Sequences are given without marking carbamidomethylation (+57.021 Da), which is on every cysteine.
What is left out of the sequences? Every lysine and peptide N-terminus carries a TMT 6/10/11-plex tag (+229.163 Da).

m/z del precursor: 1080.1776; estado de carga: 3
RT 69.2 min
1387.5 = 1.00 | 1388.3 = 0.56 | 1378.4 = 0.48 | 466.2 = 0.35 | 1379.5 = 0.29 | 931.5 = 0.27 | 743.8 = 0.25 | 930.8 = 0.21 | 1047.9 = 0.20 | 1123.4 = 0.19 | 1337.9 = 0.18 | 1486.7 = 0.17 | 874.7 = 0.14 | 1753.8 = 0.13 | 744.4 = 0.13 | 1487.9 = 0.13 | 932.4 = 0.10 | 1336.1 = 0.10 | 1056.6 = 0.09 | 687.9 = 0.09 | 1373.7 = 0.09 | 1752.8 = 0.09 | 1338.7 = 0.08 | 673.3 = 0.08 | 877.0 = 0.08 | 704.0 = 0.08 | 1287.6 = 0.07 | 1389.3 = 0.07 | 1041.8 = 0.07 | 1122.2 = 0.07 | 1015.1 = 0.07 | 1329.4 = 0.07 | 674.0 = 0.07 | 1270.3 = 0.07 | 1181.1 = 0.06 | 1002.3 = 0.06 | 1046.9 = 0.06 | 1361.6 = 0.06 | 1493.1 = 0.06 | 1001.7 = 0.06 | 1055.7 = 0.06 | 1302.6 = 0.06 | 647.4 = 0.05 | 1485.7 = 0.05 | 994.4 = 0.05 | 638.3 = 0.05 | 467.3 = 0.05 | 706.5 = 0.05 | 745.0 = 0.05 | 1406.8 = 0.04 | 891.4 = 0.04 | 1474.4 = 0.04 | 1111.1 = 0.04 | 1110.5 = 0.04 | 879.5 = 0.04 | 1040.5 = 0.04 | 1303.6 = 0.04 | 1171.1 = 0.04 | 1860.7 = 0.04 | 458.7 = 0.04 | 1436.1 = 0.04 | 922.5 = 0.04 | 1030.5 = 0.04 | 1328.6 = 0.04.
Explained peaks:
m/z 466.2: y4+
m/z 879.5: y7+
m/z 994.4: y8+
m/z 1378.4: y12+
m/z 1752.8: y15+
m/z 877.0: y15++
m/z 1001.7: b5+
m/z 1373.7: b7+
m/z 1486.7: b8+
m/z 743.8: b8++
m/z 1860.7: b11+
m/z 931.5: b11++
m/z 1015.1: b13++
m/z 1123.4: b15++
m/z 1337.9: b18++
m/z 1387.5: b19++
m/z 1361.6: y12-NH3+
m/z 1110.5: y18-H2O++
m/z 1056.6: b14-H2O++
m/z 1328.6: b18-H2O++
m/z 467.3: y4+ isotope
m/z 1379.5: y12+ isotope
Match: VKEEGY(ph)ELPYNPATDDY(ph)AVPPPR (prob. 98%)
Calculated monoisotopic mass: 3237.5078 Da; Precursor mass error: +1.0 ppm; Matched intensity: 53%; Cleavages seen: 9 of 22; Source protein: Docking protein 1 (DOK1, Q99704); Precursor neutral mass: 3237.511 Da

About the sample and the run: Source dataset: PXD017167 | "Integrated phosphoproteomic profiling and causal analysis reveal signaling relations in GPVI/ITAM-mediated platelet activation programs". Taxon: Homo sapiens. Sample conditions: material: washed platelets; clinical group: healthy; extract: phosphotyrosine immunoaffinity enriched peptides. The protein sample was treated with trypsin for digestion. Instrument and fragmentation method: Orbitrap Fusion ETD, CID. Fragments were measured at unit resolution, so match them within 0.5 m/z.